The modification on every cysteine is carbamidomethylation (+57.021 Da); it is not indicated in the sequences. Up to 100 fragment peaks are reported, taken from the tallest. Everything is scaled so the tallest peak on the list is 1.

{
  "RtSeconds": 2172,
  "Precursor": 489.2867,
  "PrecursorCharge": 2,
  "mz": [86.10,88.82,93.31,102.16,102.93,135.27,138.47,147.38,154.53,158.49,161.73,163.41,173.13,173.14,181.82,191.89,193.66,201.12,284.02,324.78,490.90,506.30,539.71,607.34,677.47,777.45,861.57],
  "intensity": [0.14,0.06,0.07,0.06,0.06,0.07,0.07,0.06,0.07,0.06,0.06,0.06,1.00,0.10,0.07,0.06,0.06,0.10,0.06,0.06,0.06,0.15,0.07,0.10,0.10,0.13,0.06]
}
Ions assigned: 506.30 [y(4)], 607.34 [y(5) +T], 777.45 [y(7) +GI], 201.12 [b(2) +SL], 173.13 [a(2)], 86.10 [Imm-L/I]
Likeliest peptide: SLGITPVYK
Probability: 90%
Formula: C46H76N10O13 | Monoisotopic mass: 976.5593 Da | Intensity explained: 53% | Bonds covered: 3 of 8 | From protein: Carbamoyl phosphate synthase large chain (carB, Q55756) | Taxon: Synechocystis sp. | Measured neutral mass: 976.559 Da | Residues whose order the peaks leave open: S1-L2, G3-I4, P6-K9

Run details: Taxonomy: Synechocystis sp. PCC 6803 substr. GT-I. The proteins had been digested by trypsin. MS/MS on Q Exactive HF, fragmentation by HCD.